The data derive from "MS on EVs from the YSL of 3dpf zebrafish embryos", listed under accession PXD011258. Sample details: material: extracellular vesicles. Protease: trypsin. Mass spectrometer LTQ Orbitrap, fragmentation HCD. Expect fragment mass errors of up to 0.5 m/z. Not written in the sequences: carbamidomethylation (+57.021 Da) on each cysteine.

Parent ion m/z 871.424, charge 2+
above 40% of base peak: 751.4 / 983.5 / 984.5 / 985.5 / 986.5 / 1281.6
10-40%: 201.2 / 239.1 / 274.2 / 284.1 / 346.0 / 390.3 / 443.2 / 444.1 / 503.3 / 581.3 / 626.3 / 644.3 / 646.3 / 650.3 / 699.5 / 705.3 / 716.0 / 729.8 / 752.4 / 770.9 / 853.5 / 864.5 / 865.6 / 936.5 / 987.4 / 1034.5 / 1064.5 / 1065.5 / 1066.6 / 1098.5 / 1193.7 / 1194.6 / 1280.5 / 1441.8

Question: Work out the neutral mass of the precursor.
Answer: With 1.00728 as the proton mass, (m/z − 1.00728) × 2 = 1740.833 Da.

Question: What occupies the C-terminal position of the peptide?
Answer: Arginine (R)

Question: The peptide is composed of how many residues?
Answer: 15 residues long.

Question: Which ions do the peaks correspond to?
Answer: 390.3: y3 +NTR; 503.3: y4 +I; 650.3: y5 +F; 751.4: y6 +T; 864.5: y7 +L; 1064.5: y9 +EA; 1193.7: y10 +E; 1280.5: y11 +S; 284.1: b3-18; 444.1: b4-18; 274.2: a3; 752.4: y6 13C

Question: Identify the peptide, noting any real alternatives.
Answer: STLCSEEALTFINTR (0.98)

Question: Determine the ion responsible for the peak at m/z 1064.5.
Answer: That peak, m/z 1064.5, is y9: the last 9 residues (EALTFINTR), charge 1+.

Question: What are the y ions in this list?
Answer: y3, y4, y5, y6, y7, y9, y10 and y11.